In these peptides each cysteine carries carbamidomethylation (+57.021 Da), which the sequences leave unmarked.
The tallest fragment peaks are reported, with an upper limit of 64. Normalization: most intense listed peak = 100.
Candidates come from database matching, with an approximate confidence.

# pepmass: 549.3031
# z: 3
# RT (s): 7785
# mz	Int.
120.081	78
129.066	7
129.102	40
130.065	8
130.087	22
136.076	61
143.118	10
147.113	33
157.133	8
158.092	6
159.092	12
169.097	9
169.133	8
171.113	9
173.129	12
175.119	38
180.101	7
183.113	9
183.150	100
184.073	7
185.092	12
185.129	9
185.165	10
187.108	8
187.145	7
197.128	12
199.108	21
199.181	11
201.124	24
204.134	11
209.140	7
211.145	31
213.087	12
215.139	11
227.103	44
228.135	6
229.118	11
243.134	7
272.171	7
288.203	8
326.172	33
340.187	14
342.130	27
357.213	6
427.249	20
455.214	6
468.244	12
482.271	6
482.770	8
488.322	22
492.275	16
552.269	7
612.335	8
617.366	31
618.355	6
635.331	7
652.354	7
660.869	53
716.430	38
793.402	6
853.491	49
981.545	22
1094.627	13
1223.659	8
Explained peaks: 158.092 y1-NH3 | 173.129 SI-CO internal | 175.119 y1 | 183.113 SI-H2O internal | 183.150 a2 | 185.092 DP-CO internal | 199.108 PE-CO internal | 201.124 SI internal | 211.145 b2 | 213.087 DP internal | 215.139 EL-CO internal | 227.103 PE internal | 229.118 LD internal | 243.134 EL internal | 288.203 y2 | 326.172 b3 | 340.187 PEL internal | 342.130 DPE internal | 427.249 y7++ | 455.214 LDPE internal | 468.244 PELQ internal | 482.271 y8-H2O++ | 482.770 y8-NH3++ | 488.322 y4 | 552.269 b5 | 612.335 y10++ | 617.366 y5 | 652.354 y11-NH3++ | 660.869 y11++ | 716.430 y6 | 793.402 b7 | 853.491 y7 | 981.545 y8 | 1094.627 y9 | 1223.659 y10
Assignment: PLDPELQHVESILR (99%)
Modifications: none; Share of listed intensity explained: 63%; Backbone bonds with an ion: 11 of 13; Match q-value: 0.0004; Precursor neutral mass: 1644.887 Da; Stretches of unproven order: P1-L2, S11-I12

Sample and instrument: The study covers Caenorhabditis elegans and Homo sapiens. Digestion: trypsin. Fragment spectra were generated by HCD and measured on Q Exactive HF.